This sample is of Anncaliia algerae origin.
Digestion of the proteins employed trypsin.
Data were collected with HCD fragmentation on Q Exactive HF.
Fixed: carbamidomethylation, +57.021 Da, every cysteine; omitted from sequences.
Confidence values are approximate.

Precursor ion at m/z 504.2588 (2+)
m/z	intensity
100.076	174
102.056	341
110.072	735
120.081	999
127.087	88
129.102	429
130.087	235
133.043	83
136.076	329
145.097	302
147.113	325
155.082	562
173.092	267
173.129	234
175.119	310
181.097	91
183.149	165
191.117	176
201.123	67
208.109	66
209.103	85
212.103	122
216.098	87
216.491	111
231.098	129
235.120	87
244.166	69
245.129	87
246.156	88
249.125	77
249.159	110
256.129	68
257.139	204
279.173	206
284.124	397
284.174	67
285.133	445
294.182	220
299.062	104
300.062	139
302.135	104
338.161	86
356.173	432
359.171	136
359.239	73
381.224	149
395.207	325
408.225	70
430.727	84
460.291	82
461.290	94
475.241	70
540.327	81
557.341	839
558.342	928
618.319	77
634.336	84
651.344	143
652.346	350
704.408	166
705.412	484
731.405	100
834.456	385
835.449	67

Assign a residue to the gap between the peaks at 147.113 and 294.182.
Difference 147.069, in line with phenylalanine (F) (residue mass 147.068).

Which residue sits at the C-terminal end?
It is lysine (K).

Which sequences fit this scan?
1) FAHFPNFK 98%

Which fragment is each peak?
147.113: y_1+ | 294.182: y_2+ | 408.225: y_3+ | 652.346: y_5+ | 395.207: y_6++ | 430.727: y_7++ | 356.173: b_3+ | 129.102: y_1-H2O+ | 130.087: y_1-NH3+ | 338.161: b_3-H2O+ | 191.117: a_2+ | 359.171: internal FPN | 110.072: immonium H | 120.081: immonium F
Apparently also in the isolation window: ATEFPTLAR, 2+, precursor 503.27. Ions: 173.092: b_2+ | 175.119: y_1+ | 246.156: y_2+ | 302.135: b_3+ | 359.239: y_3+ | 460.291: y_4+ | 557.341: y_5+ | 704.408: y_6+